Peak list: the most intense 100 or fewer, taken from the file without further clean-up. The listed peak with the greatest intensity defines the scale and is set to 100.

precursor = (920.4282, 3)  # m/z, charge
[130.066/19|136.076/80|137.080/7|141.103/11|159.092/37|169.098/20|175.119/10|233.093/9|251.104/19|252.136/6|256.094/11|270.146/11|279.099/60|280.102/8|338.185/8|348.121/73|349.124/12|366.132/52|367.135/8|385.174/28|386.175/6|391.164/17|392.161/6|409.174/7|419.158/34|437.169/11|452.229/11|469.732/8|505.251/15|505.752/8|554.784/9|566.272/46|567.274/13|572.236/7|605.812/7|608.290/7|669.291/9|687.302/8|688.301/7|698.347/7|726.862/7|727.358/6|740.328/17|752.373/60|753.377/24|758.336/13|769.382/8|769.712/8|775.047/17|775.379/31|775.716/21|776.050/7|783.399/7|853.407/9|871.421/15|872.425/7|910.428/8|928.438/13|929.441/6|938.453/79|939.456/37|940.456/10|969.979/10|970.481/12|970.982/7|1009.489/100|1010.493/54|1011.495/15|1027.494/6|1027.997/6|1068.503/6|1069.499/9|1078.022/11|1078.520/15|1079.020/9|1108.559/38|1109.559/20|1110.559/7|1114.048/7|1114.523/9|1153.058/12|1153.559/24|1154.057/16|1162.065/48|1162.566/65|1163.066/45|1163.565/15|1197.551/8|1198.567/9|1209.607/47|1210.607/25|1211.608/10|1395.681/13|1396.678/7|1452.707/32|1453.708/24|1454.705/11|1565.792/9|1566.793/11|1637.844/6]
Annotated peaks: 175.12 y(1) | 338.19 y(2) | 452.23 y(3) | 566.27 y(4) | 752.37 y(5) | 938.45 y(6) | 469.73 y(6)++ | 1009.49 y(7) | 505.25 y(7)++ | 1108.56 y(8) | 554.78 y(8)++ | 1209.61 y(9) | 1395.68 y(10) | 698.35 y(10)++ | 1452.71 y(11) | 726.86 y(11)++ | 1565.79 y(12) | 783.40 y(12)++ | 969.98 y(17)++ | 1027.49 y(18)++ | 1078.02 y(19)++ | 1162.07 y(21)++ | 279.10 b(2) | 366.13 b(3) | 437.17 b(4) | 1069.50 y(19)-NH3++ | 1153.06 y(21)-H2O++ | 1153.56 y(21)-NH3++ | 348.12 b(3)-H2O | 419.16 b(4)-H2O | 251.10 a(2) | 409.17 a(4) | 141.10 internal AP-CO | 169.10 internal AP | 252.14 internal PAT-H2O | 270.15 internal PAT | 385.17 internal PATD | 392.16 internal NNY | 136.08 immonium Y | 159.09 immonium W | 137.08 immonium Y isotope | 280.10 b(2) isotope | 349.12 b(3)-H2O isotope | 367.14 b(3) isotope | 386.18 internal PATD isotope | 505.75 y(7)++ isotope | 567.27 y(4) isotope | 727.36 y(11)++ isotope | 753.38 y(5) isotope | 939.46 y(6) isotope | 940.46 y(6) 2nd isotope | 970.48 y(17)++ isotope | 970.98 y(17)++ 2nd isotope | 1010.49 y(7) isotope | 1011.50 y(7) 2nd isotope | 1028.00 y(18)++ isotope | 1078.52 y(19)++ isotope | 1079.02 y(19)++ 2nd isotope | 1109.56 y(8) isotope | 1110.56 y(8) 2nd isotope | 1154.06 y(21)-NH3++ isotope | 1162.57 y(21)++ isotope | 1163.07 y(21)++ 2nd isotope | 1163.57 y(21)++ 3rd isotope | 1210.61 y(9) isotope | 1211.61 y(9) 2nd isotope | 1396.68 y(10) isotope | 1453.71 y(11) isotope | 1454.71 y(11) 2nd isotope | 1566.79 y(12) isotope
Peptide call: YDSAPATDGSGTALGWTVAWK[Carboxymethyl]NNYR
Match probability: 0.75

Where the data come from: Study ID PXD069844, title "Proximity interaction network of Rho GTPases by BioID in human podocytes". The sample under study is from Homo sapiens. Experimental condition: material: immortalized podocytes, streptavidin pulldown; treatment: BioID bait Rac1; genotype: wild type. Proteolysis: trypsin. What were the spectra measured on? Orbitrap Fusion.